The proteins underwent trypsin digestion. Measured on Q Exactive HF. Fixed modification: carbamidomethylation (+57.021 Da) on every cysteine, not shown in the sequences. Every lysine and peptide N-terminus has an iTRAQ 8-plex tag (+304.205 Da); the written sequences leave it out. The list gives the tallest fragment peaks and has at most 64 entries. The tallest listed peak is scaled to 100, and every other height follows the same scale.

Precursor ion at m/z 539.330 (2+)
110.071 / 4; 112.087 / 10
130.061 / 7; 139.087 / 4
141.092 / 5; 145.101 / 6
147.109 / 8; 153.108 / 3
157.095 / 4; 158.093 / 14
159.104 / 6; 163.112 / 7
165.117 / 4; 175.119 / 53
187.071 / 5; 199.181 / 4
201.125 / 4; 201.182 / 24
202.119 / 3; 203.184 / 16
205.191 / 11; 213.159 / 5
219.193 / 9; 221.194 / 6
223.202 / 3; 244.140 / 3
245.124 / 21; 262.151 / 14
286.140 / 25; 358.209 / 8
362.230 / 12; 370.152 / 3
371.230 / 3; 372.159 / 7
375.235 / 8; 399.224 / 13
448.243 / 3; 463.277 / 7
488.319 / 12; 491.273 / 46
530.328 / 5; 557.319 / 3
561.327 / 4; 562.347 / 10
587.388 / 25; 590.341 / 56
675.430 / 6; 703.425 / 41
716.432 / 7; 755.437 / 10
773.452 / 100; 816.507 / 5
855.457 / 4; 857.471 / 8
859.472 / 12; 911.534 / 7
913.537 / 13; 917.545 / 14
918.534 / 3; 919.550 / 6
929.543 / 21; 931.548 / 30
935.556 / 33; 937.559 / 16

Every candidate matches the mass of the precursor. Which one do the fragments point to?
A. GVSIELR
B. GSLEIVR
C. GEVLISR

C

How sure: 95%
Peak labels:
112.087 → immonium R-NH3
158.093 → y(1)-NH3
175.119 → y(1)
201.125 → internal IS
213.159 → internal VL
244.140 → y(2)-H2O
245.124 → y(2)-NH3
262.151 → y(2)
358.209 → y(3)-NH3
362.230 → b(1)
375.235 → y(3)
463.277 → a(2)
488.319 → y(4)
491.273 → b(2)
530.328 → precursor-H2O++
562.347 → a(3)
587.388 → y(5)
590.341 → b(3)
675.430 → a(4)
703.425 → b(4)
716.432 → y(6)
816.507 → b(5)